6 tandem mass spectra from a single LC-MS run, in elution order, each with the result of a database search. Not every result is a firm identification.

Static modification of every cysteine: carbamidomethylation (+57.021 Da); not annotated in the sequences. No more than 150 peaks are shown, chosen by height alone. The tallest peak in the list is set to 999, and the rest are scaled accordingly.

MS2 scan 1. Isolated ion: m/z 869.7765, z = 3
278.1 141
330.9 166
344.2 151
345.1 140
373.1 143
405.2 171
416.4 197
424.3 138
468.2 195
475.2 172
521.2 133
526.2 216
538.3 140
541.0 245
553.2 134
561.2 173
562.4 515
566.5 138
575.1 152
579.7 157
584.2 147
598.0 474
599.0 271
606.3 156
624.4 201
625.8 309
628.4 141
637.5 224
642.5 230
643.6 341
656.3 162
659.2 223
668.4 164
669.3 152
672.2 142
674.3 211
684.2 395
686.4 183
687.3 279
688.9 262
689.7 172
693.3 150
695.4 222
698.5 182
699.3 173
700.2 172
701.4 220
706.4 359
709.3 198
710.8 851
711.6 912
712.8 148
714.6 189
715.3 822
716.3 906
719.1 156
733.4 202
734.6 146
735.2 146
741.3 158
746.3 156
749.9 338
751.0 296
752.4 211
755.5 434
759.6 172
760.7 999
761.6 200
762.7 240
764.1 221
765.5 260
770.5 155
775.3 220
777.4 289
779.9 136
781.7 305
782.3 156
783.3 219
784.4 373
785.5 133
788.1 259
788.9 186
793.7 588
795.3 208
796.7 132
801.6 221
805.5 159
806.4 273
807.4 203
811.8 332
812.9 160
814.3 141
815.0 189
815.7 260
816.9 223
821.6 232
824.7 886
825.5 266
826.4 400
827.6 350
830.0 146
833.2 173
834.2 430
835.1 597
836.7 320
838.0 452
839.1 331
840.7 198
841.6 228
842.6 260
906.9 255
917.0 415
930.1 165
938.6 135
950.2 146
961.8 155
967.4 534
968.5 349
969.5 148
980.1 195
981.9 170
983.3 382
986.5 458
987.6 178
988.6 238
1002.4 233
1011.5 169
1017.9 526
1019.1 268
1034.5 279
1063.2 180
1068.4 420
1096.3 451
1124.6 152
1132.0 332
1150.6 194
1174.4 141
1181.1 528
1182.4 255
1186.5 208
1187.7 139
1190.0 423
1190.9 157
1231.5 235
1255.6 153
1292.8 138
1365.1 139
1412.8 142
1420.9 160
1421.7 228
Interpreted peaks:
ion	m/z
y4+	416.4
y7+ +IPE	755.5
y8+ +A	826.4
y9+ +C	986.5
y10++ +H	562.4
y11++ +A	598.0
y13++ +PE	710.8
y14++ +V	760.7
y15++ +K	824.7
y17++ +EV	938.6
y18++ +G	967.4
y19++ +T	1017.9
y20++ +T	1068.4
y22++ +DQ	1190.0
y22+++	793.7
y23+++ +E	836.7
b3+ +VED	344.2
b6+ +QTT	674.3
b11+	1186.5
b18++	983.3
b20++ +PE	1096.3
b22++ +AV	1181.1
y6+ or b12++	642.5
y21++ or b21++	1132.0
y9+ isotope	987.6
b11+ isotope	1187.7
Likeliest peptide: VEDQTTGEVKVPEAHCAIPEAVVK with an M+1 precursor
Est. probability: 0.99
Protein's organism: Trypanosoma cruzi
Neutral mass: 2606.308 Da (M+1 peak)

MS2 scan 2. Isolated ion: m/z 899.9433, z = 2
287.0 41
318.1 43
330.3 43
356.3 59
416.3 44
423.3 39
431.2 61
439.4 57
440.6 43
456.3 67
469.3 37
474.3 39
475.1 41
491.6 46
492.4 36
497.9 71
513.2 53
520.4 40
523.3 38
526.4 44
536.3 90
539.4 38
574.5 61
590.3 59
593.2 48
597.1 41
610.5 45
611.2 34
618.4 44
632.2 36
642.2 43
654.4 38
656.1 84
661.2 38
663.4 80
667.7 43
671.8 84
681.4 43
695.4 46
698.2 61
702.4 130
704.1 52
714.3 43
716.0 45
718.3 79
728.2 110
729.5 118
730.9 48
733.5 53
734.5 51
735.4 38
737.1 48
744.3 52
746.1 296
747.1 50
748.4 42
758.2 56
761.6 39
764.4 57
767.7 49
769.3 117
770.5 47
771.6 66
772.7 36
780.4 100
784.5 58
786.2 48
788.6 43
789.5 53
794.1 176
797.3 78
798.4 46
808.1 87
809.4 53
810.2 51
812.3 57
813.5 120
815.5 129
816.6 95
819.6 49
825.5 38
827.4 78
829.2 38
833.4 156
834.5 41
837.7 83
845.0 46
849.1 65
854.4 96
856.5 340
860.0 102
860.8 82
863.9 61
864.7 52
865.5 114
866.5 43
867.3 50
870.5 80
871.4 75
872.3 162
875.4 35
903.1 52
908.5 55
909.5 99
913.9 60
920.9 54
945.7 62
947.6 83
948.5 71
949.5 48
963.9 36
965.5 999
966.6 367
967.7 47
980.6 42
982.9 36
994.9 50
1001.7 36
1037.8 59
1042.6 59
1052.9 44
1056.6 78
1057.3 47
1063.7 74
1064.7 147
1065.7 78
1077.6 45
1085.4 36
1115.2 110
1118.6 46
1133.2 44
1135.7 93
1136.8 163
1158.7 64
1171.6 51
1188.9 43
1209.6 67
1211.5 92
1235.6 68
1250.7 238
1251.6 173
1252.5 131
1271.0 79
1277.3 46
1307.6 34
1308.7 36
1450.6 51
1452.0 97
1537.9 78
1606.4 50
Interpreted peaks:
ion	m/z
y5+	590.3
y8+ +NGF	908.5
y9+ +G	965.5
y10+ +V	1064.7
y11+ +A	1135.7
y12+ +D	1250.7
y15+ +SSL	1537.9
y15++	769.3
b6+	663.4
b8+ +AV	833.4
b13+	1307.6
y9-H2O+	947.6
y11-NH3+	1118.6
b8-H2O+	815.5
b9-H2O+	872.3
b8+ isotope	834.5
y9+ isotope	966.6
y10+ isotope	1065.7
y12+ isotope	1251.6
Likeliest peptide: M(+15.99)LSSLDAVGNGFVNTTR with an M+1 precursor
Est. probability: 0.99
Neutral mass: 1797.872 Da (M+1 peak)

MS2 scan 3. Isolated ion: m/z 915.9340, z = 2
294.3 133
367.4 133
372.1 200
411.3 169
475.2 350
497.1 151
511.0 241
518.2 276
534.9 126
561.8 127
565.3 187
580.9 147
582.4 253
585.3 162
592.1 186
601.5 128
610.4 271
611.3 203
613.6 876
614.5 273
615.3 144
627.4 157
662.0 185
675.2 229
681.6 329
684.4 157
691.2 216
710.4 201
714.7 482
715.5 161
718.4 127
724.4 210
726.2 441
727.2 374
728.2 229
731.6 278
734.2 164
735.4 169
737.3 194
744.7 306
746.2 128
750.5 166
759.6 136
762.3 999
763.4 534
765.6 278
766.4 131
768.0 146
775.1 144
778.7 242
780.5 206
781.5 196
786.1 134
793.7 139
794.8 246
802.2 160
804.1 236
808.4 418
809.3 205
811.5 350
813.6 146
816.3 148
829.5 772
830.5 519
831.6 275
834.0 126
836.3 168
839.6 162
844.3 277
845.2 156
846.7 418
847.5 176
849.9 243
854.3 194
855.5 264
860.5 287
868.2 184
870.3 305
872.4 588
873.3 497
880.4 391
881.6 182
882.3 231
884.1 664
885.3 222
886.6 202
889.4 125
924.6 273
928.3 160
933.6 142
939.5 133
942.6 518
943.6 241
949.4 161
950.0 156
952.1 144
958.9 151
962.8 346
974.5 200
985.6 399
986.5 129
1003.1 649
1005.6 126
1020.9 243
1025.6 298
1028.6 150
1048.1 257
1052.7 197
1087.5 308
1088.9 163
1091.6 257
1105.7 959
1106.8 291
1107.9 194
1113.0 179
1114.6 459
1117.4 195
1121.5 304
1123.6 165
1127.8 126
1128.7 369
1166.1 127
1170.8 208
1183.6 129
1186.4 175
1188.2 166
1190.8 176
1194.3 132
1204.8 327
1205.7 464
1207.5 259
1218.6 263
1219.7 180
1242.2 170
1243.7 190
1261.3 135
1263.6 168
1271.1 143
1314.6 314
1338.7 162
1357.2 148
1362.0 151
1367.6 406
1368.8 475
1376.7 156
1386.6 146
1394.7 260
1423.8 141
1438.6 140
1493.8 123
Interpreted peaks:
ion	m/z
y6+	613.6
y7+ +T	714.7
y8+ +D	829.5
y9+ +L	942.6
y10+ +Y	1105.7
y11+ +V	1204.8
y12+ +Y	1367.6
y13+ +A	1438.6
b5+	627.4
b6+ +V	726.2
b7+ +Y	889.4
b9+ +LD	1117.4
b10+ +T	1218.6
b12+ +PA	1386.6
b5-NH3+	610.4
b7-NH3+	872.4
y6+ isotope	614.5
y7+ isotope	715.5
y8+ isotope	830.5
y9+ isotope	943.6
y10+ isotope	1106.8
b10+ isotope	1219.7
Likeliest peptide: NN(+0.98)YAYVYLDTPAAAQR
Est. probability: 0.60
Not ruled out: N(+0.98)NYAYVYLDTPAAAQR - 0.15
Positional isomers that this scan does not fully resolve.
Neutral mass: 1829.853 Da

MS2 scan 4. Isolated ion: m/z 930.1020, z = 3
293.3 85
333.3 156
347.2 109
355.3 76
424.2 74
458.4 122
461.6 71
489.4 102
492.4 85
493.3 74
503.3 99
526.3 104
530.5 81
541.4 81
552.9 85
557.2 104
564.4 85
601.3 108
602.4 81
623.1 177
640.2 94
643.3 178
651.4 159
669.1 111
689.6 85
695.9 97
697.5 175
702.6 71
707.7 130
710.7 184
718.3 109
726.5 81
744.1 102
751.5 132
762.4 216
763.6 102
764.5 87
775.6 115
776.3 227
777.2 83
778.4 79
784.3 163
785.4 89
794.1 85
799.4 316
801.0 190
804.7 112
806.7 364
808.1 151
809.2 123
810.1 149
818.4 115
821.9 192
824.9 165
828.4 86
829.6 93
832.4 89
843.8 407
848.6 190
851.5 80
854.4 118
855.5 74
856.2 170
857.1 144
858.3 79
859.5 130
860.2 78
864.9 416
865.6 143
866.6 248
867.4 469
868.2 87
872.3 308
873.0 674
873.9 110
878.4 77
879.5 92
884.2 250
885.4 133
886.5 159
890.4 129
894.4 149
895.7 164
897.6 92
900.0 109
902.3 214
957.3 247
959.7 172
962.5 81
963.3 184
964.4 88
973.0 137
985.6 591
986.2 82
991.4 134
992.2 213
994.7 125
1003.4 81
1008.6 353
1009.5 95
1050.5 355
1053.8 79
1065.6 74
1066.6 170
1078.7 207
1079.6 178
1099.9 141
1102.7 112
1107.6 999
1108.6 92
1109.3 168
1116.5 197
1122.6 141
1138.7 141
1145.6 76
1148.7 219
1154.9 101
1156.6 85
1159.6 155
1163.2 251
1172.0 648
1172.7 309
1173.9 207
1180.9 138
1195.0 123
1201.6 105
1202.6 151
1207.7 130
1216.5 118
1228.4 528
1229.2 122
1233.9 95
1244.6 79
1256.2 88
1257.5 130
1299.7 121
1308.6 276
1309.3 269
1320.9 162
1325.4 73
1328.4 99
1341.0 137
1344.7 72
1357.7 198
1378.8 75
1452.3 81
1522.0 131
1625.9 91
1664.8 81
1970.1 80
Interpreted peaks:
ion	m/z
y6+	806.7
y7++ +D	461.6
y8+ +S	1008.6
y9+ +V	1107.6
y10+ +H	1244.6
y11+ +L	1357.7
y12++ +E	744.1
y13++ +Q	808.1
y14++ +I	864.9
y16+ +EL	1970.1
y16++	985.6
y17++ +E	1050.5
y19++ +EN	1172.0
y20++ +L	1228.4
b3+ +TAC	333.3
b6+ +LEN	689.6
b7+ +E	818.4
b10-NH3+	1156.6
a10+	1145.6
y8+ isotope	1009.5
y9+ isotope	1108.6
Likeliest peptide: TACLENEELIQELHVSDWSETQR with an M+1 precursor
Est. probability: 0.98
Protein's organism: Trypanosoma cruzi
Neutral mass: 2787.284 Da (M+1 peak)

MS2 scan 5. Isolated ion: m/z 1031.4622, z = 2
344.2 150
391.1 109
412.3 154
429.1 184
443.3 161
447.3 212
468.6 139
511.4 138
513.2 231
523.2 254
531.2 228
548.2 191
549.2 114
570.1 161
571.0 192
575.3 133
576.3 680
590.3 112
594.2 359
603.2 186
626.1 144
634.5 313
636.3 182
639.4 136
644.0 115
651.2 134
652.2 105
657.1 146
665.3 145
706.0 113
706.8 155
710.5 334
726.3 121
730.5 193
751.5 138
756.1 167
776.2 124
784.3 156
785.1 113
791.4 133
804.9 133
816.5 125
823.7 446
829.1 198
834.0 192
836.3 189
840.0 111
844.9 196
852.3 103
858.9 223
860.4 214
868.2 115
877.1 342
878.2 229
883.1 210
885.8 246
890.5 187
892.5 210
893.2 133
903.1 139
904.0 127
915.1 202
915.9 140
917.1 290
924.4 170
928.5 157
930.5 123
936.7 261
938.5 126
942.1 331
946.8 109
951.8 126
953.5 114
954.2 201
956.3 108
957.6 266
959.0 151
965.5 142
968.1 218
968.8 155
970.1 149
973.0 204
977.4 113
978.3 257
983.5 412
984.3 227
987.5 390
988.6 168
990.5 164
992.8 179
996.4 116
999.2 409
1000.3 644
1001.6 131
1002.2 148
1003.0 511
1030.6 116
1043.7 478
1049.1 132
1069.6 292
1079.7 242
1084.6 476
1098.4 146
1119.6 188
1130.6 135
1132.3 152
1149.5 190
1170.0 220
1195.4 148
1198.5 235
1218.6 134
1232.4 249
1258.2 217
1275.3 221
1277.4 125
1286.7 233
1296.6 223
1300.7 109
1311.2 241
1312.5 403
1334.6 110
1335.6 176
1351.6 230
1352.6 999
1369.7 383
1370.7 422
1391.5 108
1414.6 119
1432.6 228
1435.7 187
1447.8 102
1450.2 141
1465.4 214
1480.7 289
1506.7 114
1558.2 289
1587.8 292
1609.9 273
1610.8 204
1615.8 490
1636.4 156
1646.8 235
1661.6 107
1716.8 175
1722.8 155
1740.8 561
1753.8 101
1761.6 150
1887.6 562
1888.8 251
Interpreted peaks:
ion	m/z
y5+	710.5
y6+ +I	823.7
y7+ +C	983.5
y8+ +T	1084.6
y9+ +N	1198.5
y10+ +N	1312.5
y11+ +G	1369.7
y13+ +FV	1615.8
y14+ +T	1716.8
b4+	447.3
b5+ +F	594.2
b9+	978.3
b12+ +TCI	1352.6
b13+ +Q	1480.7
b15+ +EM	1740.8
b16+ +F	1887.6
b4-H2O+	429.1
b5-H2O+	576.3
b12-H2O+	1334.6
b12-NH3+	1335.6
b15-H2O+	1722.8
a6+	665.3
y7+ isotope	984.3
b16+ isotope	1888.8
Likeliest peptide: (+27.99)-M(+15.99)AVTFVGNNTCIQEMFR
Est. probability: 0.90
Mass error: -0.9 ppm
Neutral mass: 2060.910 Da

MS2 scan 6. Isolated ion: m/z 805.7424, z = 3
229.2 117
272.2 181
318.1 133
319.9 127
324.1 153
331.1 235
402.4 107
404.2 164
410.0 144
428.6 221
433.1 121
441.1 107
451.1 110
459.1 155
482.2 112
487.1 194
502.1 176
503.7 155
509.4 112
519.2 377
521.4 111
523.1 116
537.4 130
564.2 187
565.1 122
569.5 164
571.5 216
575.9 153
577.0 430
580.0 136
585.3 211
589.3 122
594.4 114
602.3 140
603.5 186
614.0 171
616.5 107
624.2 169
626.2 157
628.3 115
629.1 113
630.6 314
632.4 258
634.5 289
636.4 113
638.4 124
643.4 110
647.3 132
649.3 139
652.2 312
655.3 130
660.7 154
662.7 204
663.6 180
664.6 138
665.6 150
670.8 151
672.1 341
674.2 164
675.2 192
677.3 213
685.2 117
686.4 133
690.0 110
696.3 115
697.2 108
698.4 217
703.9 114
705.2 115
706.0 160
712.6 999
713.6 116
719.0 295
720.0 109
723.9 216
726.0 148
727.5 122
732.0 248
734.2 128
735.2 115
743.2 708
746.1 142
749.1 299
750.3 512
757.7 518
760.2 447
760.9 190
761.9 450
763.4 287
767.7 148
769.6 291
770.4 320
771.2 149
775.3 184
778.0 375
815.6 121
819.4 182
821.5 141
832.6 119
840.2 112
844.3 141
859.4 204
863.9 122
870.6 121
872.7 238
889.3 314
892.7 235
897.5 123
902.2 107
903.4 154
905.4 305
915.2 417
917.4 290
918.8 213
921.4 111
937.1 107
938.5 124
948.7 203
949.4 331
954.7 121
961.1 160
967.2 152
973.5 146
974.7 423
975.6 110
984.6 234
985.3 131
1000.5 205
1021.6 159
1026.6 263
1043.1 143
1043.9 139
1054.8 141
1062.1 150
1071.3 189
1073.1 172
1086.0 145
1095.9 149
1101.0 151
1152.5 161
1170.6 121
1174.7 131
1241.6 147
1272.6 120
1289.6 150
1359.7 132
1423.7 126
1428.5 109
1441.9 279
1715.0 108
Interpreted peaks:
ion	m/z
y4+	404.2
y5+ +D	519.2
y6+ +L	632.4
y8+ +VW	917.4
y9+ +G	974.7
y11+ +TV	1174.7
y20++	1043.1
b3+ +VAC	331.1
b5+ +EE	589.3
b9+	984.6
b11+ +SV	1170.6
b12+ +A	1241.6
b13++ +T	672.1
b14+ +V	1441.9
b15++ +G	750.3
b17++ +VW	892.7
b18++ +L	949.4
y15-H2O++	743.2
b11-H2O++	577.0
b14-H2O++	712.6
y9+ isotope	975.6
Likeliest peptide: VACEENPLASVATVGVWLDAGTR
Est. probability: 0.90
Mass error: +6.4 ppm
Neutral mass: 2414.205 Da

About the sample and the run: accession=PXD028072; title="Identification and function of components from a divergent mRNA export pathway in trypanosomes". Species: Trypanosoma cruzi Dm28c. The study looks for protein interactors of the mRNA export factors TcSub2 and TceIF4AIII in Trypanosoma cruzi, to find new parts of the trypanosome mRNA maturation and export machinery. Each bait purification is paired with a wild-type control purification. Sample conditions: strain: Dm28c; genotype: wild type. Digestion of the proteins employed trypsin. The experiment used LTQ Orbitrap XL ETD as its mass spectrometer. Low-resolution MS/MS; allow 0.5 m/z on fragment masses.